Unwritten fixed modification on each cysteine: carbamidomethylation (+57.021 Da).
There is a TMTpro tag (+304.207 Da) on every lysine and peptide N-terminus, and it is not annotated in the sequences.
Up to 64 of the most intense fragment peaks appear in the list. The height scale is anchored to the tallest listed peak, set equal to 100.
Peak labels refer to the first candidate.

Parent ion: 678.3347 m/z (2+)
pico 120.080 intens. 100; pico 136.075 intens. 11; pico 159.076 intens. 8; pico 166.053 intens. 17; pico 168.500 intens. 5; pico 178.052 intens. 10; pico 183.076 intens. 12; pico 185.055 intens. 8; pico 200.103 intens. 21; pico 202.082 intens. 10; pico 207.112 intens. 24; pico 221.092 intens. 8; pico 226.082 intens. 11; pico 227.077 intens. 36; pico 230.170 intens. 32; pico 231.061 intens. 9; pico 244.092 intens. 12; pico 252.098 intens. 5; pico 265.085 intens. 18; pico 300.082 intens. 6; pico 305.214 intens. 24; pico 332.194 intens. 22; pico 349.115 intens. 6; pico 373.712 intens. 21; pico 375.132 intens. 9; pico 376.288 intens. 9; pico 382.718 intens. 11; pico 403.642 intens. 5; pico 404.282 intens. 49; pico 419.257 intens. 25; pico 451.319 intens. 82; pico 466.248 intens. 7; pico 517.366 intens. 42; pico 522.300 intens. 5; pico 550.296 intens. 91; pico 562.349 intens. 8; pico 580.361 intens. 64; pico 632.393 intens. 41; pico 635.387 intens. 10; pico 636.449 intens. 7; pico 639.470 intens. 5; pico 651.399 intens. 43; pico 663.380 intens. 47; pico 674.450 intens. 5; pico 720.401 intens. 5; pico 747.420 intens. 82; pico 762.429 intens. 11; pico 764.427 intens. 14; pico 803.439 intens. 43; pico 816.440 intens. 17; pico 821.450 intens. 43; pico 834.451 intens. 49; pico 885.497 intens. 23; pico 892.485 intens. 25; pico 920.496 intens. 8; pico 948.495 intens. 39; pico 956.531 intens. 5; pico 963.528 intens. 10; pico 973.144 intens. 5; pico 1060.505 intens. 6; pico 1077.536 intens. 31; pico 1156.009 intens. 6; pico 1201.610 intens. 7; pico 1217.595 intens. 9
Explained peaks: 265.09 y2, 419.26 b1, 550.30 b2, 663.38 b3, 764.43 b4, 821.45 b5, 892.49 b6, 963.53 b7, 375.13 y3-H2O, 803.44 b5-H2O, 522.30 a2, 635.39 a3, 200.10 int GAA, 305.21 intact tag
Possible identities:
- NMITGAAQMD	near certain
Elemental formula: C49[13C]7H95N13[15N]2O19S2 | Calculated mass: 1354.6546 Da | Precursor error: +0.2 ppm | Matched intensity: 27% | Bonds covered: 8 of 9 | Cleavage: one end was not made by the enzyme

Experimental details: Digestion was done with trypsin. Note that the instrument was Orbitrap Exploris 480. Peaks come from MaxQuant's processed lists, in which most multiply charged fragments are given as 1+.